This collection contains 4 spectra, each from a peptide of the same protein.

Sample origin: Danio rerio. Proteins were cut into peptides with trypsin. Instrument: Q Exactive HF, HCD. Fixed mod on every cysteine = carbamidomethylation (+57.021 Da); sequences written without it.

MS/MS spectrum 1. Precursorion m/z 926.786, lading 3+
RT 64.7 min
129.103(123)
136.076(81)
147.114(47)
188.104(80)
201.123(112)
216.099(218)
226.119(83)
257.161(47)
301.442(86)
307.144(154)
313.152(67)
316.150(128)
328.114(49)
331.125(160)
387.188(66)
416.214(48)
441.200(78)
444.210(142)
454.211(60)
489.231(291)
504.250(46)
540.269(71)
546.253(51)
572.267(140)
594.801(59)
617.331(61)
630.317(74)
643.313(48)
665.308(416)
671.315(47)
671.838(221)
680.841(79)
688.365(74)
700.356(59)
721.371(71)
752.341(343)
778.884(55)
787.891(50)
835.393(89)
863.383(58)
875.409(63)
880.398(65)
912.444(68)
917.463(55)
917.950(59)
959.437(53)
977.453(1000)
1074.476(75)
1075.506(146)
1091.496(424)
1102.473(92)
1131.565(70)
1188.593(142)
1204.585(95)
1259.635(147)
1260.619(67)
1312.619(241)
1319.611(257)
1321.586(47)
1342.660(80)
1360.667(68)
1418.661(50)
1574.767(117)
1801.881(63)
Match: NTDIQKPDYLATVDINPQSPNFCK (99%)
Annotation: 129.10 is y1-H2O, 136.08 is immonium Y, 147.11 is y1, 188.10 is a2, 201.12 is internal TV, 216.10 is b2, 226.12 is internal PQ, 257.16 is internal QK, 307.14 is y2, 313.15 is internal PQS, 316.15 is internal TVD, 331.13 is b3, 387.19 is internal ATVD, 416.21 is a4, 444.21 is b4, 454.21 is y3, 489.23 is y8++, 504.25 is internal KPDY, 546.25 is y9++, 572.27 is b5, 594.80 is b10++, 630.32 is b11++, 665.31 is y5, 671.32 is internal PQSPNF, 671.84 is b12-H2O++, 680.84 is b12++, 700.36 is b6, 721.37 is b13-H2O++, 752.34 is y6, 778.88 is b14-H2O++, 787.89 is b14++, 863.38 is y7-NH3, 880.40 is y7, 912.44 is b8, 959.44 is y8-H2O, 977.45 is y8, 1074.48 is y9-NH3, 1075.51 is b9, 1091.50 is y9, 1188.59 is b10, 1204.59 is y10, 1259.64 is b11, 1319.61 is y11, 1342.66 is b12-H2O, 1360.67 is b12, 1418.66 is y12, 1574.77 is b14, 1801.88 is b16

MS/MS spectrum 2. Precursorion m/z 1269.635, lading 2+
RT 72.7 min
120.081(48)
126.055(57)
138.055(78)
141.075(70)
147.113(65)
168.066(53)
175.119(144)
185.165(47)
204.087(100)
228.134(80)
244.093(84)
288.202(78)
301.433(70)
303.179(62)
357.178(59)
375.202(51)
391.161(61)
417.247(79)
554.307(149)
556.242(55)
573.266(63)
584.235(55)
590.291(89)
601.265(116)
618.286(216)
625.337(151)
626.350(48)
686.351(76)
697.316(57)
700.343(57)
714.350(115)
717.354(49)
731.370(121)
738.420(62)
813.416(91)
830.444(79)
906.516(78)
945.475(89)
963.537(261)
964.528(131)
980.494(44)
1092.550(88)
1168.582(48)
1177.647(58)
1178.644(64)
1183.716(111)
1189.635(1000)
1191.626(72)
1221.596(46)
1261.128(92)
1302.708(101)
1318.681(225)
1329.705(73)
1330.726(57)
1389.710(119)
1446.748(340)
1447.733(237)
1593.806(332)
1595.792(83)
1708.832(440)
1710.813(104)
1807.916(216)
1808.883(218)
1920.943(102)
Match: LNENFLVDFGAEPEGPALAHELR (99%)
Annotation: 120.08 is immonium F, 175.12 is y1, 228.13 is b2, 244.09 is internal NE, 288.20 is y2, 357.18 is b3, 375.20 is internal NFL, 391.16 is internal ENF, 417.25 is y3, 554.31 is y4, 590.29 is a5, 601.27 is b5-NH3, 618.29 is b5, 625.34 is y5, 686.35 is y13-H2O++, 714.35 is b6-NH3, 731.37 is b6, 738.42 is y6, 813.42 is b7-NH3, 830.44 is b7, 906.52 is y8, 945.48 is b8, 963.54 is y9, 1092.55 is b9, 1189.64 is y11, 1261.13 is precursor-NH3++, 1318.68 is y12, 1389.71 is y13, 1446.75 is y14, 1593.81 is y15, 1708.83 is y16, 1807.92 is y17

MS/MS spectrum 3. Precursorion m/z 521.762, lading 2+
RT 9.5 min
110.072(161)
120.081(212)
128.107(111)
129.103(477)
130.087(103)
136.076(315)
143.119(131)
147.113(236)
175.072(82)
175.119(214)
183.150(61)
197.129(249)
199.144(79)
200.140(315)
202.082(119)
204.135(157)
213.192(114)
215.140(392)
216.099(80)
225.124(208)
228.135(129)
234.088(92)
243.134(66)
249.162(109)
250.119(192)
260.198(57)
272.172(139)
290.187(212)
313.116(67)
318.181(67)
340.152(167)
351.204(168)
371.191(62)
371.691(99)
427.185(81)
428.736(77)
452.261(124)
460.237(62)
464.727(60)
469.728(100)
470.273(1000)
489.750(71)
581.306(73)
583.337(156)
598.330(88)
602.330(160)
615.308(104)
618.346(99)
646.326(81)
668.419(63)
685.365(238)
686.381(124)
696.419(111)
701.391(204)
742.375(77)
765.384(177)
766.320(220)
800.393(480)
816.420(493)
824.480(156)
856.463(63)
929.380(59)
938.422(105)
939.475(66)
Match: ELDSQPTPR (99%)
Annotation: 175.12 is y1, 215.14 is a2, 225.12 is b2-H2O, 243.13 is b2, 272.17 is y2, 340.15 is b3-H2O, 427.19 is b4-H2O, 452.26 is y4-H2O, 470.27 is y4, 581.31 is y5-NH3, 598.33 is y5, 685.37 is y6, 800.39 is y7

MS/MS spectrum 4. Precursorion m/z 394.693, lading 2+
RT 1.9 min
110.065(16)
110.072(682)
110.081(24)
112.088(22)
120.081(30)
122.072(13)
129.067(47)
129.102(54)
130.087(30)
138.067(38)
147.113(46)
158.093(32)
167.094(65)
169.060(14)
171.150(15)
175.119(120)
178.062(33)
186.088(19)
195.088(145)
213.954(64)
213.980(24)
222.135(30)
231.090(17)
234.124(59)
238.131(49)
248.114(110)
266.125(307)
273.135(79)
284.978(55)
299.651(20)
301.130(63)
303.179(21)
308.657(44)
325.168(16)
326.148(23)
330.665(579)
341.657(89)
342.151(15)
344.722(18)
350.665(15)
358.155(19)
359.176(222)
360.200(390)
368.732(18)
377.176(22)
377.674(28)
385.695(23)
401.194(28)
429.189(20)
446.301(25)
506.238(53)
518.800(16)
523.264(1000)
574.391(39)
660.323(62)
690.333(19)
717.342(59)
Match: AGHYGQR (99%)
Annotation: 110.07 is immonium H, 112.09 is immonium R-NH3, 129.07 is b2, 158.09 is y1-NH3, 167.09 is internal GH-CO, 175.12 is y1, 186.09 is internal GQ, 195.09 is internal GH, 238.13 is a3, 248.11 is b3-H2O, 266.13 is b3, 273.14 is internal HY-CO, 301.13 is internal HY, 303.18 is y2, 330.67 is y5++, 350.67 is y6-NH3++, 359.18 is y6++, 360.20 is y3, 401.19 is a4, 429.19 is b4, 506.24 is y4-NH3, 523.26 is y4, 660.32 is y5, 717.34 is y6

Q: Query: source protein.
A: Methanethiol oxidase (selenbp1, Q6PHD9).

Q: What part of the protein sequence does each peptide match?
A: NTDIQKPDYLATVDINPQSPNFCK (35-58), AGHYGQR (221-227), ELDSQPTPR (369-377), LNENFLVDFGAEPEGPALAHELR (423-445).

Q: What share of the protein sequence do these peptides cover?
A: They cover 14% of the protein, 63 of its 457 residues.